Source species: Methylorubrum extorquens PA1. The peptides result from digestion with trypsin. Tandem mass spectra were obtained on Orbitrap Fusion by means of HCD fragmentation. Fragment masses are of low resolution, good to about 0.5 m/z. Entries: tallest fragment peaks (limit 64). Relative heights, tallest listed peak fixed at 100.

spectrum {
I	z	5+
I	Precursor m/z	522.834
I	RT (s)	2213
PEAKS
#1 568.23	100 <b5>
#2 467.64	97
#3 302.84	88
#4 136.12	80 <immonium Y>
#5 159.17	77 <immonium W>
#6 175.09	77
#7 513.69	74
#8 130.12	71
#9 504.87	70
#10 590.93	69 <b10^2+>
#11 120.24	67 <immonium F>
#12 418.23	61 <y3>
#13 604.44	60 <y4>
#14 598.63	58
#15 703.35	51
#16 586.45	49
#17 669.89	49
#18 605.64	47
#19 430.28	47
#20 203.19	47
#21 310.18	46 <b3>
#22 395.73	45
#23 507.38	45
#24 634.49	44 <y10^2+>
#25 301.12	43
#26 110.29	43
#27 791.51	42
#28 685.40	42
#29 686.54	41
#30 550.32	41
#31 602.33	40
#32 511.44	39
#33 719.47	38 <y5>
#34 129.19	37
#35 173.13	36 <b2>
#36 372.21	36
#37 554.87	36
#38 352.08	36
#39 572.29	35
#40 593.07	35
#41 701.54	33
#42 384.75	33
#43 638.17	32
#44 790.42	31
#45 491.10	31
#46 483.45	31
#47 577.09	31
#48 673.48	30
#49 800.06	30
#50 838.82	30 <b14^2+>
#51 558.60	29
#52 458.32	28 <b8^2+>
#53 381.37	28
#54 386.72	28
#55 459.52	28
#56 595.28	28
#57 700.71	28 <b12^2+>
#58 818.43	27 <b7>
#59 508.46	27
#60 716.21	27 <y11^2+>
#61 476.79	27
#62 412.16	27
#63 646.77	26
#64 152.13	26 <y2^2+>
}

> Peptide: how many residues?
The peptide has 21 residues.

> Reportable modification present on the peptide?
Modifications to report: none.

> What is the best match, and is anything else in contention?
- GDHEELHPQHYGFQESDWDRK - 0.99

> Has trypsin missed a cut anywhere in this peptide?
Total missed: 1 (after R20).

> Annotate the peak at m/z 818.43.
The peak at m/z 818.43 is the ion b7, which here means the first 7 residues (GDHEELH), charge 1+.

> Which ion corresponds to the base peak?
m/z 568.23, ion b5, the first 5 residues (GDHEE), charge 1+.